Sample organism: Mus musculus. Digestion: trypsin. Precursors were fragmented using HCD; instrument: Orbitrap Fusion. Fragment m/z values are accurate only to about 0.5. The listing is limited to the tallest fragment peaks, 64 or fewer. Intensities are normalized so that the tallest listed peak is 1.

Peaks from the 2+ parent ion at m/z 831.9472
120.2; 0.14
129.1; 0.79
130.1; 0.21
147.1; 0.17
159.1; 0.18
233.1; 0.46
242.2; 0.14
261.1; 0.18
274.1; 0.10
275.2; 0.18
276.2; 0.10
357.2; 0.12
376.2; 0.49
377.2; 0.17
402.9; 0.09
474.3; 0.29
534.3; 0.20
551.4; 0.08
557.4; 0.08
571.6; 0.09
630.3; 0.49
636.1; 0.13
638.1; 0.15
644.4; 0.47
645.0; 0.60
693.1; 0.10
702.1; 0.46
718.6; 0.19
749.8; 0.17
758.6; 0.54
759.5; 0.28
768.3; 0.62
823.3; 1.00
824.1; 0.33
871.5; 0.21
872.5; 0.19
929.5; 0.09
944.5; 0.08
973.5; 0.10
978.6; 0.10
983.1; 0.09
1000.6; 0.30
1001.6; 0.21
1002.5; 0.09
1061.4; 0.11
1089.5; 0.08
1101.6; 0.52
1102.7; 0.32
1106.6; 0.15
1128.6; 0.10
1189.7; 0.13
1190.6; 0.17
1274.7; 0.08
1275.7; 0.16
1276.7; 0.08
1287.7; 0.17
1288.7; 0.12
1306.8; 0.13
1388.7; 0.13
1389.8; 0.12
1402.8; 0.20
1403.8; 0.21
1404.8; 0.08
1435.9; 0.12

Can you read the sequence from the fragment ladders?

Precursor: m/z 831.9472; charge: 2+; neutral mass: 1661.880 Da.

Reading from the C-terminal end, the y series starts at water plus a proton (19.018):
y1 147.1: +128.1 = K/Q
y2 276.2: +129.1 = E
y3 377.2: +101.0 = T
y4 474.3: +97.1 = P
y5 630.3: +156.0 = R
y7 871.5: +241.2 = possibly K/Q + L/I
y8 1000.6: +129.1 = E
y9 1101.6: +101.0 = T
y10 1287.7: +186.1 = W
y11 1402.8: +115.1 = D
What remains between the final y ion and the whole peptide (MH+)? 260.1 = possibly E + M, or F + L/I, or L/I + M(+15.99), or P + Y

b fragments, read from the N-terminus, starting with one proton (1.007):
b2 261.1: +260.1 = possibly E + M, or F + L/I, or L/I + M(+15.99), or P + Y
b3 376.2: +115.1 = D
b 1189.7: +813.5 = a gap that this step does not resolve

Partial sequence: {260.1}DWTE{241.2}RPTE(K/Q).

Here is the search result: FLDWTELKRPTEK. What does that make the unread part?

Gap 260.1 -> FL (260.152)
Gap 241.2 -> LK (241.179)
Calculated mass 1661.878 Da; observed 1661.880 Da.

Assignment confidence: high, 99%
Matched peaks: y1+ 147.1; y2+ 276.2; y3+ 377.2; y4+ 474.3; y5+ 630.3; y7+ 871.5; y8+ 1000.6; y9+ 1101.6; y9++ 551.4; y10+ 1287.7; y10++ 644.4; y11+ 1402.8; y11++ 702.1; b2+ 261.1; b3+ 376.2; b9+ 1189.7; y1-H2O+ 129.1; a2+ 233.1; a4+ 534.3; y12++ or y6+ 758.6; prec-H2O++ 823.3; imm(W) 159.1; y8+ isotope 1001.6; y9+ isotope 1102.7; y10+ isotope 1288.7; y11+ isotope 1403.8